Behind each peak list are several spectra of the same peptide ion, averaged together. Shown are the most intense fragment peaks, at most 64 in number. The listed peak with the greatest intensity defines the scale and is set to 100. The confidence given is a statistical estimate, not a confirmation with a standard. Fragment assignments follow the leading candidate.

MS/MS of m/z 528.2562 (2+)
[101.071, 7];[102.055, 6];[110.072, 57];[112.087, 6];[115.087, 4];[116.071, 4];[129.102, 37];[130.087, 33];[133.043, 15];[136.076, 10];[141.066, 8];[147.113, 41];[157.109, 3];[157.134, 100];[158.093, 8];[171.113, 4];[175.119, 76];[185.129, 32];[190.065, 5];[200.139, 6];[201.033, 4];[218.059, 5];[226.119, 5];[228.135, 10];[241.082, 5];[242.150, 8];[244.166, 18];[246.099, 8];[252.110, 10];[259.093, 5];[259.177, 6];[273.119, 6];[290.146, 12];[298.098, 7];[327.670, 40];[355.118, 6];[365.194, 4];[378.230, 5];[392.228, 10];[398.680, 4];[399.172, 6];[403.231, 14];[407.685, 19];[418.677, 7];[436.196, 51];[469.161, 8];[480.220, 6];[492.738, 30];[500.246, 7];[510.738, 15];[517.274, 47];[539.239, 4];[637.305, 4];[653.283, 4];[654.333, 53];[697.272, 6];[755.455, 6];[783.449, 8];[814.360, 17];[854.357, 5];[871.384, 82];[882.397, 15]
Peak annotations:
m/z 175.12: y1
m/z 290.15: y2
m/z 403.23: y3
m/z 517.27: y4
m/z 654.33: y5
m/z 327.67: y5^2
m/z 814.36: y6
m/z 407.69: y6^2
m/z 871.38: y7
m/z 436.20: y7^2
m/z 492.74: y8^2
m/z 185.13: b2
m/z 242.15: b3
m/z 539.24: b5
m/z 653.28: b6
m/z 157.11: y1-H2O
m/z 158.09: y1-NH3
m/z 273.12: y2-NH3
m/z 500.25: y4-NH3
m/z 637.31: y5-NH3
m/z 398.68: y6-H2O^2
m/z 399.17: y6-NH3^2
m/z 854.36: y7-NH3
m/z 157.13: a2
m/z 171.11: internal LG
m/z 190.07: internal GC[+57.0215]-CO
m/z 200.14: internal NI-CO
m/z 218.06: internal GC[+57.0215]
m/z 228.14: internal NI
m/z 252.11: internal HN
m/z 298.10: internal C[+57.0215]H
m/z 355.12: internal GC[+57.0215]H
m/z 365.19: internal HNI
m/z 469.16: internal GC[+57.0215]HN
m/z 480.22: internal HNID
m/z 110.07: imm. H
m/z 112.09: imm. R-NH3
m/z 133.04: imm. C(cam)
Candidates, best first:
* ALGC[+57.0215]HNIDR (99%)
Modifications: carbamidomethylation on C4 | Formula: C42H70N16O14S | Monoisotopic mass: 1054.4978 Da | Explained intensity: 74% | Cleavages seen: 8 of 8

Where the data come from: The sample comes from Escherichia coli. The technique used to fragment the peptides was HCD.